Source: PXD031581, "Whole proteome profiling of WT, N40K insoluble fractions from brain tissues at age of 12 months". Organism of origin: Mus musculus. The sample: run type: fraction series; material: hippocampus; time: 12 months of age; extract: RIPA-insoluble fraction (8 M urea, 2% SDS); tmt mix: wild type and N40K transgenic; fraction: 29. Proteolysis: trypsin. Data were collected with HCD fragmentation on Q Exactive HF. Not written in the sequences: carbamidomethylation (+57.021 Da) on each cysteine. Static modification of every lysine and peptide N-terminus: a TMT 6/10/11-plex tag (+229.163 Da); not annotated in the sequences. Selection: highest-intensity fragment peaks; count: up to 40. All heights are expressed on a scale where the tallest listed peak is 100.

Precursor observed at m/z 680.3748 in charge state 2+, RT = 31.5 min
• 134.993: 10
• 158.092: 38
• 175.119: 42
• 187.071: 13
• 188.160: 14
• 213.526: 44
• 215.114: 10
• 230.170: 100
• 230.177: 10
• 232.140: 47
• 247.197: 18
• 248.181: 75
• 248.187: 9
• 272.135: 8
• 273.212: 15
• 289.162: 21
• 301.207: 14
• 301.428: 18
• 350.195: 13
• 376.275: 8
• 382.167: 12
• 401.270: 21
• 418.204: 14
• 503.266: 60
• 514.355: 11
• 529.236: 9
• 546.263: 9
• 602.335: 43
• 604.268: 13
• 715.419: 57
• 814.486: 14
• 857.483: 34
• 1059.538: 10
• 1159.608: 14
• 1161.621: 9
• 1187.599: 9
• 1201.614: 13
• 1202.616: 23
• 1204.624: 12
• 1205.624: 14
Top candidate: ASDVLVQGEGR, probability 0.99
Modified residues: only the fixed ones; Chemical formula: C54[13C]4H99N16[15N]O20; Mass error: -0.5 ppm; Explained intensity: 57%; Backbone bonds with an ion: 8 of 10; Protein's organism: Mus musculus
Matched peaks: 158.092 is y1-NH3 | 175.119 is y1 | 187.071 is GE internal | 215.114 is y2-NH3 | 230.170 is tag ion | 232.140 is y2 | 273.212 is a1 | 301.207 is b1 | 418.204 is y4 | 503.266 is b3 | 529.236 is y5-NH3 | 546.263 is y5 | 602.335 is b4 | 715.419 is b5 | 814.486 is b6 | 857.483 is y8 | 1059.538 is y10